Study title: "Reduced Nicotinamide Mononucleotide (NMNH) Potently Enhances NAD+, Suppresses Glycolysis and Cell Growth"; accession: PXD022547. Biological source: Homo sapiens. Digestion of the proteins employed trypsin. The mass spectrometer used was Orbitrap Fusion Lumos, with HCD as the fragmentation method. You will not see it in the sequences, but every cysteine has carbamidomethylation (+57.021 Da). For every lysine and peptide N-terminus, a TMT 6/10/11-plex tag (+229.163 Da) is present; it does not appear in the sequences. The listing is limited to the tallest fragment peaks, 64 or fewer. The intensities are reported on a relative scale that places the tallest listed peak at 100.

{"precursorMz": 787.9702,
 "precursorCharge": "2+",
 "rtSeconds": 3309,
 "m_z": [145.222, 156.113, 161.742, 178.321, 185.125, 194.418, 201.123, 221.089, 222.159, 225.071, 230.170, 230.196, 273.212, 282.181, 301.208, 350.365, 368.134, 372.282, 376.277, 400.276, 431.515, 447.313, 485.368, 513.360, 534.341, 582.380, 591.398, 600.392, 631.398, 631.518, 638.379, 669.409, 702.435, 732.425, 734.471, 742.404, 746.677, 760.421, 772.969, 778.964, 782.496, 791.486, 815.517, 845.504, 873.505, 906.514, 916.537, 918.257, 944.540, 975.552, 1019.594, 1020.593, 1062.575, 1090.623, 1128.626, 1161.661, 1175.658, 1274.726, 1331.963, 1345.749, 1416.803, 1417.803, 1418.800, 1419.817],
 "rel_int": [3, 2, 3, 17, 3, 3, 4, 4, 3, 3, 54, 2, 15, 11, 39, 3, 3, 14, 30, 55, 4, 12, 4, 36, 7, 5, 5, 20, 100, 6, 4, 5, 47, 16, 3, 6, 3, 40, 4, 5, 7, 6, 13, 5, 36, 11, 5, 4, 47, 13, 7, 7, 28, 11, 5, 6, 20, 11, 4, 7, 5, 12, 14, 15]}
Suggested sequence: AVLSCIAPSAK
Estimated confidence: very strong
Competing matches: n/a
Modified residues: only the fixed ones
Calculated monoisotopic mass: 1573.9267 Da
Precursor mass error: -0.6 ppm
Intensity explained: 77%
Bond coverage: 10 of 10
Organism: Homo sapiens
Observed mass: 1573.926 Da
Residues the ladder does not order: none
What each peak is: 201.123 [internal-LS]; 230.170 [cleaved tag]; 273.212 [a1]; 282.181 [internal-IAP]; 301.208 [b1]; 372.282 [a2]; 376.277 [y1]; 400.276 [b2]; 447.313 [y2]; 485.368 [a3]; 513.360 [b3]; 534.341 [y3]; 582.380 [b4-H2O]; 600.392 [b4]; 631.398 [y4]; 702.435 [y5]; 732.425 [a5]; 742.404 [b5-H2O]; 760.421 [b5]; 778.964 [precursor-H2O 2+]; 815.517 [y6]; 873.505 [b6]; 944.540 [b7]; 975.552 [y7]; 1062.575 [y8]; 1128.626 [b9]; 1175.658 [y9]; 1274.726 [y10]